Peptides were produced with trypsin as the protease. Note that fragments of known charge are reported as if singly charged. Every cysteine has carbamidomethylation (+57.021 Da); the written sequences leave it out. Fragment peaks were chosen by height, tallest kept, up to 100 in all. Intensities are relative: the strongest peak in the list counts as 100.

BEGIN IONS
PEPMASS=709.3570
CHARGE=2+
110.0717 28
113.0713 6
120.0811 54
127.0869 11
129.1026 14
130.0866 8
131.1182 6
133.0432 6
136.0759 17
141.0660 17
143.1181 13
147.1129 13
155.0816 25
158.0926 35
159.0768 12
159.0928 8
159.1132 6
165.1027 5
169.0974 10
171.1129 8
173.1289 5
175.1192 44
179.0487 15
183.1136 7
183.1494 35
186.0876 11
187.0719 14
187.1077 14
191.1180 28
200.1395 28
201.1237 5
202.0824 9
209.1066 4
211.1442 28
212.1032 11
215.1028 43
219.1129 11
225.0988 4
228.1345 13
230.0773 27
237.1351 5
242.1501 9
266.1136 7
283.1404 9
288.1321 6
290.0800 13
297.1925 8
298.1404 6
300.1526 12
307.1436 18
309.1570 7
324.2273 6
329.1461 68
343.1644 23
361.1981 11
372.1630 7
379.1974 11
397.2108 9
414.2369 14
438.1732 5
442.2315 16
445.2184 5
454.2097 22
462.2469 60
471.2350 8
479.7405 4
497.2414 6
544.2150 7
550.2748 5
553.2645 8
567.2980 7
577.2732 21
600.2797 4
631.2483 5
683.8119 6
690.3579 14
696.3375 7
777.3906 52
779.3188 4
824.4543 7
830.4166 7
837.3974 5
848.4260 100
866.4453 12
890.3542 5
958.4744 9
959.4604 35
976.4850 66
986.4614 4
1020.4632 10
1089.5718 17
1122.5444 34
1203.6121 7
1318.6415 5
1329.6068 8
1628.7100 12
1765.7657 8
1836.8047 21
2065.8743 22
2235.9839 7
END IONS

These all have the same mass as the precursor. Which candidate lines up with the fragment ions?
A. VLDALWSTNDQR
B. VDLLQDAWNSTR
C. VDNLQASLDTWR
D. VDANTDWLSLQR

C, i.e. VDNLQASLDTWR. Ion types: b and y; matched: 2 for A, 4 for B, 14 for C and 4 for D.

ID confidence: confident, 99%
Peaks accounted for:
AS-H2O internal 141.0660
y1-NH3 158.0926
AS internal 159.0768
W immonium 159.0928
SL-CO internal 173.1289
y1 175.1192
SL-H2O internal 183.1136
a2 187.1077
NL-CO internal 200.1395
SL internal 201.1237
DN-CO internal 202.0824
b2 215.1028
NL internal 228.1345
DN internal 230.0773
LQ internal 242.1501
TW internal 288.1321
b3 329.1461
DNL internal 343.1644
y2 361.1981
a4 414.2369
b4 442.2315
y3-NH3 445.2184
y3 462.2469
y8-H2O^2 479.7405
b5-NH3 553.2645
y4 577.2732
y5 690.3579
y6 777.3906
y7-H2O 830.4166
y7 848.4260
y8-H2O 958.4744
y8-NH3 959.4604
y8 976.4850
y9 1089.5718
y10 1203.6121
y11 1318.6415